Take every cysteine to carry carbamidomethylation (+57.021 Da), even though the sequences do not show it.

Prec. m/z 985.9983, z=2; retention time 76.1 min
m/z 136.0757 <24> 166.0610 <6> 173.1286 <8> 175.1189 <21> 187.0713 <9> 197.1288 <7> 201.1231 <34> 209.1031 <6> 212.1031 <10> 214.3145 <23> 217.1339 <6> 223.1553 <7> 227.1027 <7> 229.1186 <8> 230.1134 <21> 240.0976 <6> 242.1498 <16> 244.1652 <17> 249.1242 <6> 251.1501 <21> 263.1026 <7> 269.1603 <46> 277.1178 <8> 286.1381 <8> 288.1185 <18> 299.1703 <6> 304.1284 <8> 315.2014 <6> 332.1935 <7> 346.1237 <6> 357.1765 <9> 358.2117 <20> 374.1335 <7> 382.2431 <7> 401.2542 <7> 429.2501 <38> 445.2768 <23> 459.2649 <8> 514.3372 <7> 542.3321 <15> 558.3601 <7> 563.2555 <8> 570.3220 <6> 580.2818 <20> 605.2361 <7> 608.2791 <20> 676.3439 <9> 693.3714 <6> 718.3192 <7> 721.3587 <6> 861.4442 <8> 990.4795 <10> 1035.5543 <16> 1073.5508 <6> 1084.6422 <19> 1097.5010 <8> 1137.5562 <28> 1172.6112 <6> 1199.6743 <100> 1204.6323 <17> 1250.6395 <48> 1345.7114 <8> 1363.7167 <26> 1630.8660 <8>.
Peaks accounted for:
y1	175.12
y4	459.26
y8	861.44
y9	990.48
y10	1137.56
y11	1250.64
y12	1363.72
b2	229.12
b3	357.18
b5	608.28
b6	721.36
y12-H2O	1345.71
a2	201.12
a5	580.28
a6	693.37
ID: DLQNHLLFETATEVANR [0.99]
Elemental formula: C85H135N25O29 | Monoisotopic mass: 1969.9858 Da | Error: -1.9 ppm | Share of listed intensity explained: 28% | Bonds covered: 9 of 16 | Protein: Glycogen [starch] synthase isoform 2 (GSY2, P27472) | Order not fixed by the main ion series: D1-L2, N4-H5, T10-E13, V14-N16

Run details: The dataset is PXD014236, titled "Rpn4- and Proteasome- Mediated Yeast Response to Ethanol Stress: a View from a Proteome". The sample analysed here came from Saccharomyces cerevisiae. Conditions of this sample: medium: YPD. Digest: trypsin. Instrument: Q Exactive HF.